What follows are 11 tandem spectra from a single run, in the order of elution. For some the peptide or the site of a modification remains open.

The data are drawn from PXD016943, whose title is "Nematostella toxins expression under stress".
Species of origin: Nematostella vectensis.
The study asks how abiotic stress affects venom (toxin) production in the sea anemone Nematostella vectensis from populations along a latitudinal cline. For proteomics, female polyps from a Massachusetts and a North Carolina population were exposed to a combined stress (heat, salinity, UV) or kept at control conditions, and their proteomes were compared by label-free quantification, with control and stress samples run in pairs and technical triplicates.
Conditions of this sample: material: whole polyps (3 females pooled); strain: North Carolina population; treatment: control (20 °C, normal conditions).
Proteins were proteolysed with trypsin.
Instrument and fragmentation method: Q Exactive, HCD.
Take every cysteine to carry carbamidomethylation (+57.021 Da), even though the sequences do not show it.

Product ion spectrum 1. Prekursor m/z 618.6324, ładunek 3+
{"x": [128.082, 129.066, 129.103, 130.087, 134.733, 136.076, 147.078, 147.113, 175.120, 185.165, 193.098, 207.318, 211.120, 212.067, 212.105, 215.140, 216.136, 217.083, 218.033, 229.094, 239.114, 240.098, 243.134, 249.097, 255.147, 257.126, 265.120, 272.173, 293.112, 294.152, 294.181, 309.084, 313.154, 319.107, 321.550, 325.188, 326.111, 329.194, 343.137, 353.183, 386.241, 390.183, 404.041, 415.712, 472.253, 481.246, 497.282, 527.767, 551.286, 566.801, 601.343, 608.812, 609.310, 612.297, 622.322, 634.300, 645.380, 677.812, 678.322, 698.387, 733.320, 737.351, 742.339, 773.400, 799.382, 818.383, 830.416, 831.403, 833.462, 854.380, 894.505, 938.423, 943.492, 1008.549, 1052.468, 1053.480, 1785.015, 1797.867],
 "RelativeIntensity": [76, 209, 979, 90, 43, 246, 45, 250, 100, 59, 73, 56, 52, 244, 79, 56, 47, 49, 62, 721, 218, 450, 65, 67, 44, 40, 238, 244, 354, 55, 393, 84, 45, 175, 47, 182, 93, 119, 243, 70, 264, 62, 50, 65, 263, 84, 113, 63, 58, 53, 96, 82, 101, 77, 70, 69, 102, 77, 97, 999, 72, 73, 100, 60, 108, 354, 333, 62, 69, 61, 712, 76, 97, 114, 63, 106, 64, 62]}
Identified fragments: 147.113 = y1; 294.181 = y2; 551.286 = y4; 622.322 = y5; 737.351 = y6; 938.423 = y8; 1052.468 = y9; 634.300 = y11^2; 677.812 = y12^2; 742.339 = y13^2; 257.126 = b2; 129.103 = y1-H2O; 130.087 = y1-NH3; 239.114 = b2-H2O; 240.098 = b2-NH3; 353.183 = b3-NH3; 481.246 = b4-H2O; 612.297 = precursor-H2O^3; 1053.480 = y9 M+1
Hits:
1. QQIESSKNSNDAQEFK with an M+1 precursor - 99%

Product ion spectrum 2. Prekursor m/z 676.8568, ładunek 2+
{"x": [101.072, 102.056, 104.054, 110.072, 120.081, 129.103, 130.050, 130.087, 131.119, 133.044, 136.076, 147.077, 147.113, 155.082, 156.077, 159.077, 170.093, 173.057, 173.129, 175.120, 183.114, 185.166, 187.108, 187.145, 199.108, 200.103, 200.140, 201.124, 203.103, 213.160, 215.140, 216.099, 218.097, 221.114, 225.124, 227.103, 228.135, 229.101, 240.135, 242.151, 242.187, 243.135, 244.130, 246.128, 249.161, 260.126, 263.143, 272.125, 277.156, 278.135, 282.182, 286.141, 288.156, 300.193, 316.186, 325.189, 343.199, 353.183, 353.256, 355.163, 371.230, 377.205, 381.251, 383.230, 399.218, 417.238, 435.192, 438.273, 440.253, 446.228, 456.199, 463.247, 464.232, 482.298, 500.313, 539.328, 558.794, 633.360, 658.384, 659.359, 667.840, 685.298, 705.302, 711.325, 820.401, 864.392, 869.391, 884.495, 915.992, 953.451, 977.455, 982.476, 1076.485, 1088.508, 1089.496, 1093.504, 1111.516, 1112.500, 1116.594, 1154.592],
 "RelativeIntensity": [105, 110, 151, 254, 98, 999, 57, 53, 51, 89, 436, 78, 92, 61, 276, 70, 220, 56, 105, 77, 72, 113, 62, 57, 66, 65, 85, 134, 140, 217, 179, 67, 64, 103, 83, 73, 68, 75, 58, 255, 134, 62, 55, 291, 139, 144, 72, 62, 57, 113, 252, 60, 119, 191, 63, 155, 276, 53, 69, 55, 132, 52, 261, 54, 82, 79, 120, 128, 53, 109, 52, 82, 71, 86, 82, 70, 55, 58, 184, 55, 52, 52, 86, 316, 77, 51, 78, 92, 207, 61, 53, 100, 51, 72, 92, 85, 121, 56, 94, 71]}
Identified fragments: 156.077 = y1; 456.199 = y3; 711.325 = y6; 869.391 = y8; 982.476 = y9; 1111.516 = y10; 242.187 = b2; 371.230 = b3; 1093.504 = y10-H2O; 440.253 = b9-H2O^2; 667.840 = precursor-H2O^2; 102.056 = imm(E); 110.072 = imm(H)
Hits:
1. LKELGTPGTWNH - 85%
2. another sequence or form - 15%

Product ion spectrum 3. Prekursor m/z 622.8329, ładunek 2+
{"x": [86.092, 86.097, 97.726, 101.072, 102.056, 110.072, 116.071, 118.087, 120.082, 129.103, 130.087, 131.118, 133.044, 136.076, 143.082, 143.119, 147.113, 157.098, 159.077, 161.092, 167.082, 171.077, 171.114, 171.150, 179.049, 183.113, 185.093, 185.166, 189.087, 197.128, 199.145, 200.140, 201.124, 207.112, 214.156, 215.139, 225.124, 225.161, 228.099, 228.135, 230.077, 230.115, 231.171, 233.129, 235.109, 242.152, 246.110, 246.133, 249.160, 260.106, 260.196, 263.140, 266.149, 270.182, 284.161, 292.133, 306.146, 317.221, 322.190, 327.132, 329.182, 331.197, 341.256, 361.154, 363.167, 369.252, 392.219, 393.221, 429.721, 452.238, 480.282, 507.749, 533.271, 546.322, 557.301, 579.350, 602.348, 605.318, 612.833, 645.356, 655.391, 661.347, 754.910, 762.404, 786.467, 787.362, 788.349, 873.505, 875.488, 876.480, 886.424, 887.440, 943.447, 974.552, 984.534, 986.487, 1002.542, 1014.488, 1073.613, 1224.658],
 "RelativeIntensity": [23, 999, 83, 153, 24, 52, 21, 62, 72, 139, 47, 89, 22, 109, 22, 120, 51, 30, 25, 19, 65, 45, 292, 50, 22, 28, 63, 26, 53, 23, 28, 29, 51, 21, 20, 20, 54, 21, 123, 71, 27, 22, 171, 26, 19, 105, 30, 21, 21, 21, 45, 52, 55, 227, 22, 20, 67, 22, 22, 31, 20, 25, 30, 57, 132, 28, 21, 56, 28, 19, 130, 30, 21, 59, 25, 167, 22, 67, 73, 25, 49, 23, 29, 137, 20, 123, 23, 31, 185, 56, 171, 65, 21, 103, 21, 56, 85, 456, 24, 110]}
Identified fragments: 118.087 = y1; 231.171 = y2; 159.077 = b2; 557.301 = b5; 787.362 = b7; 886.424 = b8; 1014.488 = b9; 507.749 = b9^2; 986.487 = a9; 86.097 = imm(L/I); 101.072 = imm(Q); 102.056 = imm(E)
Hits:
1. ASLERDDVQIV - 98%

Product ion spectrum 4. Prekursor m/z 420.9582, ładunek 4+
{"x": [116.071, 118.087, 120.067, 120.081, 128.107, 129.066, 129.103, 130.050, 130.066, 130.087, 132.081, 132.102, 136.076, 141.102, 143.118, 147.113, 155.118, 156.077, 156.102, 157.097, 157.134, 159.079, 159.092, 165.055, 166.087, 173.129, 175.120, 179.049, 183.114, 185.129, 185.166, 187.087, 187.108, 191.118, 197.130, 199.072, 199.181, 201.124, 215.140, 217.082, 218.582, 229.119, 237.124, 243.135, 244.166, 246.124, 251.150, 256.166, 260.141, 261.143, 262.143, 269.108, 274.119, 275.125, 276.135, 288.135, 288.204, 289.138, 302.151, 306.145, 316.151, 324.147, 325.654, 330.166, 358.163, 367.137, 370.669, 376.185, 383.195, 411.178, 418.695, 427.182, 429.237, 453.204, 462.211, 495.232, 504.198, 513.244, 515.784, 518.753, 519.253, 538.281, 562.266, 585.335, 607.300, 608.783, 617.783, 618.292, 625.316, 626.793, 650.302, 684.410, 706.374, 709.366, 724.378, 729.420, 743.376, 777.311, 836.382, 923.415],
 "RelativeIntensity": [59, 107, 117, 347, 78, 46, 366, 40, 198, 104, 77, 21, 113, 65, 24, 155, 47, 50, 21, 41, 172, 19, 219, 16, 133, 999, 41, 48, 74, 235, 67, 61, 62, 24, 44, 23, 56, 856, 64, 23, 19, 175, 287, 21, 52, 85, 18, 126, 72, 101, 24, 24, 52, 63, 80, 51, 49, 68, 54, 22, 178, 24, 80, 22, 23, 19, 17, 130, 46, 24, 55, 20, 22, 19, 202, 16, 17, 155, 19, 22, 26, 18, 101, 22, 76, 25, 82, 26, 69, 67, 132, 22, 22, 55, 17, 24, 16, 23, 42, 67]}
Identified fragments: 147.113 = y1; 262.143 = y2; 376.185 = y4; 513.244 = y5; 650.302 = y6; 325.654 = y6^2; 836.382 = y7; 418.695 = y7^2; 923.415 = y8; 462.211 = y8^2; 518.753 = y9^2; 562.266 = y10^2; 626.793 = y11^2; 201.124 = b2; 316.151 = b3; 429.237 = b4; 129.103 = y1-H2O; 130.087 = y1-NH3; 495.232 = y5-H2O; 453.204 = y8-H2O^2; 617.783 = y11-H2O^2; 183.114 = b2-H2O; 173.129 = a2; 199.072 = ES-H2O internal; 215.140 = LE-CO internal; 217.082 = ES internal; 229.119 = ID internal; 243.135 = LE internal; 246.124 = SW-CO internal; 274.119 = SW internal; 275.125 = HH internal; 324.147 = WH internal; 330.166 = LES internal; 358.163 = DLE internal; 367.137 = HGGD internal; 411.178 = SWH internal; 159.092 = imm(W); 519.253 = y9^2 M+1
Hits:
1. SIDLESLSWHHGGDK - 99%

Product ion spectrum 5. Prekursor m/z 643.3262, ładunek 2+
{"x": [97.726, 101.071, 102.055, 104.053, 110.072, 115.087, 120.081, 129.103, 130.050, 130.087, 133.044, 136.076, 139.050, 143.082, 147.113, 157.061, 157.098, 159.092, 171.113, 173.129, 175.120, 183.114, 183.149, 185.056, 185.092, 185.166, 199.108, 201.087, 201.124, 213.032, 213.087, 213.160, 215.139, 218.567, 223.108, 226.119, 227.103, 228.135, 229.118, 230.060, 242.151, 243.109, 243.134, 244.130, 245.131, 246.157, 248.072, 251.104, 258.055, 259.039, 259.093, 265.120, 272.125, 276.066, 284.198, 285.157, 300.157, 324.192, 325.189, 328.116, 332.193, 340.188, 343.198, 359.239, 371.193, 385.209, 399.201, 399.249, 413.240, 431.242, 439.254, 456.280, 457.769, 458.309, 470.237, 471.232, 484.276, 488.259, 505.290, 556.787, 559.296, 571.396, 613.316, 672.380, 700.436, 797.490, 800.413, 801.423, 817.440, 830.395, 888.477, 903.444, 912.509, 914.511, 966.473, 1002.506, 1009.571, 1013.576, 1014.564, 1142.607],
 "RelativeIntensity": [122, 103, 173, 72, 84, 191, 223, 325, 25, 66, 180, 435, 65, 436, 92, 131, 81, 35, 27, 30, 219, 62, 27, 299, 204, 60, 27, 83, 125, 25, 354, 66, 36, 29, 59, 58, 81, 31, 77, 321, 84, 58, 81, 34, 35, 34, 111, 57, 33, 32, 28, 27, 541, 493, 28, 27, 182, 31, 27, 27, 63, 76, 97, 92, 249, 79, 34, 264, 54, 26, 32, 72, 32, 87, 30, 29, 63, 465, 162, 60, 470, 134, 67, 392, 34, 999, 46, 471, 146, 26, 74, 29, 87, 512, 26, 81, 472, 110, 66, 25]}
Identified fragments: 175.120 = y1; 359.239 = y3; 458.309 = y4; 571.396 = y5; 700.436 = y6; 797.490 = y7; 399.249 = y7^2; 912.509 = y8; 1009.571 = y9; 505.290 = y9^2; 276.066 = b2; 258.055 = b2-H2O; 133.044 = a1; 248.072 = a2; 284.198 = LVA internal; 328.116 = DPD internal; 340.188 = PEL internal; 413.240 = ELVA internal; 439.254 = PELV internal; 102.055 = imm(E)
Hits:
1. CDPDPELVAIR with an M+1 precursor - 99%

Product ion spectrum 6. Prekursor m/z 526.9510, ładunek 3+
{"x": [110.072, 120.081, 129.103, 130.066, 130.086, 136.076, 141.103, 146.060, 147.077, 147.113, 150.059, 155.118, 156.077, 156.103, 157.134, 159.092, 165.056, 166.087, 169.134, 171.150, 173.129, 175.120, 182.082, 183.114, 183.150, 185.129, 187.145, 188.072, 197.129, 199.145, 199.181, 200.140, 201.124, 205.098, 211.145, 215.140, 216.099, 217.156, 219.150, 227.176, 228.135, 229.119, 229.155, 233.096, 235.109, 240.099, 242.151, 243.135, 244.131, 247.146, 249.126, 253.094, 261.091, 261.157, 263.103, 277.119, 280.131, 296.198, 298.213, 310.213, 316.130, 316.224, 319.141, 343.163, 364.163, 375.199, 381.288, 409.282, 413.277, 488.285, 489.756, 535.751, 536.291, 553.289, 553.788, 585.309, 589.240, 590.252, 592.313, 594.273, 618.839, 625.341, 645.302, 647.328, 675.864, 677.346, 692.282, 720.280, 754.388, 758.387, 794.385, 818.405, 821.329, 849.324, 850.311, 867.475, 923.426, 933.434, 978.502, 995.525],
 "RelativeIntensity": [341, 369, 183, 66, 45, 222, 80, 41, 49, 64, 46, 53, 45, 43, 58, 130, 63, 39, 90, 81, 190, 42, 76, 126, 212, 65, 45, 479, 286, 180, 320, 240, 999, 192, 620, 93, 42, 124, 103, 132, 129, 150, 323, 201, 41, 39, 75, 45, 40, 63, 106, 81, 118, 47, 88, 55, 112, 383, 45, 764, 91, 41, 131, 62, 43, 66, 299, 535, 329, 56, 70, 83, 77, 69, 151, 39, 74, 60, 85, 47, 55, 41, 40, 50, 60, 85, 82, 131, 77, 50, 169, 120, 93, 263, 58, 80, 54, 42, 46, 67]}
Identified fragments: 147.113 = y1; 261.157 = y2; 375.199 = y3; 488.285 = y4; 625.341 = y5; 754.388 = y6; 867.475 = y7; 995.525 = y8; 618.839 = y10^2; 675.864 = y11^2; 229.119 = b2; 343.163 = b3; 129.103 = y1-H2O; 130.086 = y1-NH3; 244.131 = y2-NH3; 978.502 = y8-NH3; 489.756 = y8-NH3^2; 553.289 = y9-H2O^2; 553.788 = y9-NH3^2; 201.124 = a2; 110.072 = imm(H)
Hits:
1. DLNIQQIEHLNNK - 99%

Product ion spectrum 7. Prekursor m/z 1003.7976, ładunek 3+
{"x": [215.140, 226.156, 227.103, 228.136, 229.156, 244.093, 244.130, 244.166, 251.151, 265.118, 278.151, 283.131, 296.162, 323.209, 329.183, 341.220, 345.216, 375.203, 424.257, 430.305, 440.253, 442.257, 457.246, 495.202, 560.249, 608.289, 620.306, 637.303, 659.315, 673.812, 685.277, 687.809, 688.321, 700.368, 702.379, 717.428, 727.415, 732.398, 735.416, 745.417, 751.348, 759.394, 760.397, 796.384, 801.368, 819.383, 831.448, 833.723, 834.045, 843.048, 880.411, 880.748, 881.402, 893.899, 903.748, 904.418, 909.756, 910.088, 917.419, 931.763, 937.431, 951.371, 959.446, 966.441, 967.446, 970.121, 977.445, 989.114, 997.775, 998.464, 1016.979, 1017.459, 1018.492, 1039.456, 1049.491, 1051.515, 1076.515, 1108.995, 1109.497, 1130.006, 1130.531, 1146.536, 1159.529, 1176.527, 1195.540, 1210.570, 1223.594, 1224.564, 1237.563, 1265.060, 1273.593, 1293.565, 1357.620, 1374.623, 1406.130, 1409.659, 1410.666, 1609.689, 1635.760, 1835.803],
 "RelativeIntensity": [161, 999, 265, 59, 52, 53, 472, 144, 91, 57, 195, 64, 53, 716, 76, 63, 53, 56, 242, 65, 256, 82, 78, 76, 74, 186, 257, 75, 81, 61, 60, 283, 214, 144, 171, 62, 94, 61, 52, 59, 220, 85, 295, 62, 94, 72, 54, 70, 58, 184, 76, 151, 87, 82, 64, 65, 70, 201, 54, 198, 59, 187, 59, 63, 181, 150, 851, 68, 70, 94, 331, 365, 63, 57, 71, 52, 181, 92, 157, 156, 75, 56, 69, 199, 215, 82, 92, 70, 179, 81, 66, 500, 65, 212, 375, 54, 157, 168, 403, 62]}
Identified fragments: 283.131 = y2; 620.306 = y5; 751.348 = y6; 977.445 = y8; 1076.515 = y9; 1223.594 = y10; 1409.659 = y11; 1635.760 = y13; 1293.565 = y21^2; 1357.620 = y22^2; 1406.130 = y23^2; 296.162 = b3; 424.257 = b4; 735.416 = b7; 1237.563 = b11; 1374.623 = b12; 687.809 = b12^2; 893.899 = b15^2; 967.446 = b16^2; 1016.979 = b17^2; 1130.006 = b19^2; 1195.540 = b20^2; 265.118 = y2-H2O; 959.446 = y8-H2O; 278.151 = b3-H2O; 323.209 = PPK internal; 440.253 = KPVD internal; 495.202 = PEMH internal; 608.289 = PEMHL internal
Hits:
1. TPPKPVDEDEEHPEWFVPEMHLSTY - 99%

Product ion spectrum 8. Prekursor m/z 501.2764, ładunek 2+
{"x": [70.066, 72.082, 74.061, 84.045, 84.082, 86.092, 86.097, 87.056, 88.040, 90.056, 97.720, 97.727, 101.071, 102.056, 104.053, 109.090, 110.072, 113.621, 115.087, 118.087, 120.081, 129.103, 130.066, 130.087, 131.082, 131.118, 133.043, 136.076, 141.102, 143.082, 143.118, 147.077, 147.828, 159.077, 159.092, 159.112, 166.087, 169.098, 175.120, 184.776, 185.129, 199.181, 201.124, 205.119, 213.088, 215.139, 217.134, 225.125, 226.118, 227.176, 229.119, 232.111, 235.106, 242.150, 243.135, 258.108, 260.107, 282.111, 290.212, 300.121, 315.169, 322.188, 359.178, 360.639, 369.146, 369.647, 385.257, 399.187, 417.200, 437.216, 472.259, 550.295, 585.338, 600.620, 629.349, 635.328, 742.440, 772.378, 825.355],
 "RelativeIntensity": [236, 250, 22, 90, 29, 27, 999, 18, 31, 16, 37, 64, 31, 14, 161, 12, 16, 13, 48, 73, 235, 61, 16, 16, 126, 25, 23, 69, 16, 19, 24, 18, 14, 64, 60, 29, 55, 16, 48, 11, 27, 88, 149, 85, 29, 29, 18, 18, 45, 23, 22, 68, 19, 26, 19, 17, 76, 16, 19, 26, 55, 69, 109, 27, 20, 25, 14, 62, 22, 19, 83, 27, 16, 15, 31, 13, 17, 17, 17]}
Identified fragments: 118.087 = y1; 205.119 = y2; 417.200 = y4; 742.440 = y7; 260.107 = b2; 359.178 = b3; 472.259 = b4; 585.338 = b5; 399.187 = y4-H2O; 133.043 = a1; 232.111 = a2; 199.181 = IL-CO internal; 213.088 = PD internal; 227.176 = IL internal; 282.111 = PDS-H2O internal; 300.121 = PDS internal; 70.066 = imm(P); 72.082 = imm(V); 86.097 = imm(L/I); 88.040 = imm(D)
Hits:
1. CVVILPDSV - 60%
2. another sequence or form - 40%

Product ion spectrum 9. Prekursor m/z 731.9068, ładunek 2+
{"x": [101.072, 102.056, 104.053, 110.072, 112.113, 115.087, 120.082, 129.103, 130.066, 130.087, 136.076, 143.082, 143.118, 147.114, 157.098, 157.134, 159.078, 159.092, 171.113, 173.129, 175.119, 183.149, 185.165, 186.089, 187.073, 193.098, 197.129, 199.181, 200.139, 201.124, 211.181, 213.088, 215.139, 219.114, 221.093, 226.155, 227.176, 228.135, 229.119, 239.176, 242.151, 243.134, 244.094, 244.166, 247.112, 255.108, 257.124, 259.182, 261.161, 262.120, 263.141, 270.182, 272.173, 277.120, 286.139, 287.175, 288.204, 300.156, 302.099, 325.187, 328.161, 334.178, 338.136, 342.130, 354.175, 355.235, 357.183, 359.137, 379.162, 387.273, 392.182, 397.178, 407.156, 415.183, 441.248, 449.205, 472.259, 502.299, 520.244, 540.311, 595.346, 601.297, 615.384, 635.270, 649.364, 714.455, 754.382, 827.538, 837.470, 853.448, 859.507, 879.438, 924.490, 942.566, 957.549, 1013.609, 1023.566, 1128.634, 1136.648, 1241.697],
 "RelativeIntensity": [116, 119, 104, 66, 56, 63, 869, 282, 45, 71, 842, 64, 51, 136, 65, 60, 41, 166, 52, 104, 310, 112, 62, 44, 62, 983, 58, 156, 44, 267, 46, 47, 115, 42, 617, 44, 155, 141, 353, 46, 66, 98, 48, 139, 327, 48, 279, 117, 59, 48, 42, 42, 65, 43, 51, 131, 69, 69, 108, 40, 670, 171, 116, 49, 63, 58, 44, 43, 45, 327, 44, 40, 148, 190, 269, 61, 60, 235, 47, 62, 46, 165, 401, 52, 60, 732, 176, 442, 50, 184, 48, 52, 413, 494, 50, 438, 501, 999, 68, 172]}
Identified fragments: 175.119 = y1; 288.204 = y2; 387.273 = y3; 502.299 = y4; 615.384 = y5; 714.455 = y6; 827.538 = y7; 942.566 = y8; 1013.609 = y9; 1128.634 = y10; 221.093 = b2; 334.178 = b3; 449.205 = b4; 520.244 = b5; 635.270 = b6; 193.098 = a2; 159.078 = DA-CO internal; 187.073 = DA internal; 201.124 = ID-CO internal; 229.119 = ID internal; 300.156 = IDA internal; 302.099 = DAD internal; 392.182 = YID internal; 415.183 = IDAD internal; 136.076 = imm(Y)
Hits:
1. GYIDADIVIDVLR with an M+1 precursor - 99%

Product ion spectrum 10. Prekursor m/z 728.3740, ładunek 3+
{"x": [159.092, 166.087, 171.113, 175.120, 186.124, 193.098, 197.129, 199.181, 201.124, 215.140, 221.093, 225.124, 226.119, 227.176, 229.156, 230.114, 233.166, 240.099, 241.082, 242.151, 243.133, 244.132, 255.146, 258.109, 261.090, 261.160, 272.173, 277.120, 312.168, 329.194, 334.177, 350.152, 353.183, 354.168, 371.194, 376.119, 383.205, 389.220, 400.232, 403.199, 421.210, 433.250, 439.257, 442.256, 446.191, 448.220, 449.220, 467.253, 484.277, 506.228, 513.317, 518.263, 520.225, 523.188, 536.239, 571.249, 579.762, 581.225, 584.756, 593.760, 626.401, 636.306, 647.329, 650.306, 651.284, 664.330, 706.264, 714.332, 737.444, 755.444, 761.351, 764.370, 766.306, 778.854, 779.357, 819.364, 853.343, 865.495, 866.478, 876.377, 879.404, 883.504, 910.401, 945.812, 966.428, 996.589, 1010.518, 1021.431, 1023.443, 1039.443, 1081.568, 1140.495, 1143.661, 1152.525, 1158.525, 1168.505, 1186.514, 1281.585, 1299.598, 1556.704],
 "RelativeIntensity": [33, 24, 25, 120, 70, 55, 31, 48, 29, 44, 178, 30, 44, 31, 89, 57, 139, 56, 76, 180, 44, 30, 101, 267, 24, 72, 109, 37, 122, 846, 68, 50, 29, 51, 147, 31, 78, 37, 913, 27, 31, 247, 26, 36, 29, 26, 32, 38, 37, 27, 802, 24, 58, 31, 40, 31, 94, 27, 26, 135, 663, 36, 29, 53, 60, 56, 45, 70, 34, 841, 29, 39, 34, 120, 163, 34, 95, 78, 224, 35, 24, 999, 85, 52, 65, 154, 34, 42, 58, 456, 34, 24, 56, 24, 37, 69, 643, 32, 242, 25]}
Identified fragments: 175.120 = y1; 272.173 = y2; 329.194 = y3; 400.232 = y4; 513.317 = y5; 626.401 = y6; 755.444 = y7; 883.504 = y8; 442.256 = y8^2; 996.589 = y9; 1143.661 = y10; 221.093 = b2; 334.177 = b3; 421.210 = b4; 536.239 = b5; 664.330 = b6; 779.357 = b7; 910.401 = b8; 1039.443 = b9; 520.225 = b9^2; 1186.514 = b10; 593.760 = b10^2; 1299.598 = b11; 650.306 = b11^2; 714.332 = b12^2; 1556.704 = b13; 778.854 = b13^2; 255.146 = y2-NH3; 312.168 = y3-NH3; 383.205 = y4-NH3; 865.495 = y8-H2O; 866.478 = y8-NH3; 433.250 = y8-H2O^2; 403.199 = b4-H2O; 761.351 = b7-H2O; 1021.431 = b9-H2O; 1168.505 = b10-H2O; 584.756 = b10-H2O^2; 1281.585 = b11-H2O; 193.098 = a2; 1158.525 = a10; 171.113 = GL internal; 199.181 = LI-CO internal; 201.124 = LS internal; 215.140 = EL-CO internal; 225.124 = EL-H2O internal; 226.119 = AGP internal; 227.176 = LI internal; 230.114 = QE-CO internal; 233.166 = FI-CO internal; 240.099 = QE-H2O internal; 242.151 = IQ internal; 243.133 = EL internal; 244.132 = DK internal; 258.109 = QE internal; 261.090 = ME internal; 261.160 = FI internal; 277.120 = EF internal; 353.183 = IQE-H2O internal; 371.194 = IQE internal; 376.119 = DME internal; 389.220 = FIQ internal; 446.191 = SDKD internal; 484.277 = IQEL internal; 518.263 = EFIQ internal; 523.188 = DMEF internal
Hits:
1. YGLSDKDMEFIQELIAGPR with an M+1 precursor - 99%

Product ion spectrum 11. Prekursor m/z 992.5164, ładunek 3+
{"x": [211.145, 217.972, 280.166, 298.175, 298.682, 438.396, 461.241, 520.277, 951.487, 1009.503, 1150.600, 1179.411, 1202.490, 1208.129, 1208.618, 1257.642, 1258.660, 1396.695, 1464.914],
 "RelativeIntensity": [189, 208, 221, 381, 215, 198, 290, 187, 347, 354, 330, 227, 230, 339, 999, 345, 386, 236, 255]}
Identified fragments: 951.487 = y16^2; 1150.600 = y20^2; 1208.129 = y21^2; 1257.642 = y22^2; 298.175 = b3; 461.241 = b4; 280.166 = b3-H2O
Hits:
1. SPLYVDGLLDGIEALVNDCNFPQLRR with an M+1 precursor - 60%
2. another sequence or form - 40%